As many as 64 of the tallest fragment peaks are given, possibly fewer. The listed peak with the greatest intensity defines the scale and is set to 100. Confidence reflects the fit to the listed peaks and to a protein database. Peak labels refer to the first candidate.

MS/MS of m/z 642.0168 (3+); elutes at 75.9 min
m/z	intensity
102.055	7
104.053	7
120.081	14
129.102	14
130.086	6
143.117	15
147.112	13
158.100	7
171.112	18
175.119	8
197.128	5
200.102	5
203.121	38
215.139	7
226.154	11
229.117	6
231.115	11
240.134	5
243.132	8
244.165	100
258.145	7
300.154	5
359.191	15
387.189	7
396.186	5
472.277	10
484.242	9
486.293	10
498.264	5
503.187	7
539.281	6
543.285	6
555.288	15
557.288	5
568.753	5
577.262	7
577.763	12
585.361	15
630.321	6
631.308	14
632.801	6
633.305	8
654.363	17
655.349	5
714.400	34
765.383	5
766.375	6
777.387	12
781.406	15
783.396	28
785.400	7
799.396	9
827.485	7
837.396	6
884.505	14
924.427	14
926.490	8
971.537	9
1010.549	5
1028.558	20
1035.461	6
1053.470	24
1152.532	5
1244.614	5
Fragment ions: {"147.112": "y1 +K", "244.165": "y2 +P", "359.191": "y3 +D", "472.277": "y4 +I", "585.361": "y5 +I", "714.400": "y6 +E", "827.485": "y7 +I", "884.505": "y8 +G", "971.537": "y9 +S", "1028.558": "y10 +G", "171.112": "b2 +VA", "498.264": "b5 +AQQ", "555.288": "b6 +G", "783.396": "b8 +VE", "129.102": "y1-18", "130.086": "y1-17", "226.154": "y2-18", "1010.549": "y10-18", "765.383": "b8-18", "766.375": "b8-17", "143.117": "a2", "200.102": "internal AQ", "215.139": "internal EL-28", "229.117": "internal VE", "240.134": "internal LGS-18", "243.132": "internal EL", "258.145": "internal LGS", "300.154": "internal ELG", "387.189": "internal ELGS", "102.055": "imm E"}
Top candidate: VAAQQGVELGSGIEIIDPK
Confidence: near certain, 99%
Mass error: -1.4 ppm
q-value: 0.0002
From protein: Phosphate acetyltransferase (pta, Q9KT08)
Location: 443-461

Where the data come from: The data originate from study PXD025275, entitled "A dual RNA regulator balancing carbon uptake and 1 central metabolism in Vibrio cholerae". Sampled organism(s): Vibrio cholerae O1 biovar El Tor str. N16961. Conditions of this sample: material: cell lysate immunoprecipitate; genotype: wild type with SPA-tagged vcdP over-expression plasmid; treatment: anti-FLAG pull-down; medium: LB; time: mid-log phase. Proteolytic enzyme: trypsin. The spectra come from Q Exactive Plus, and fragmentation was by HCD.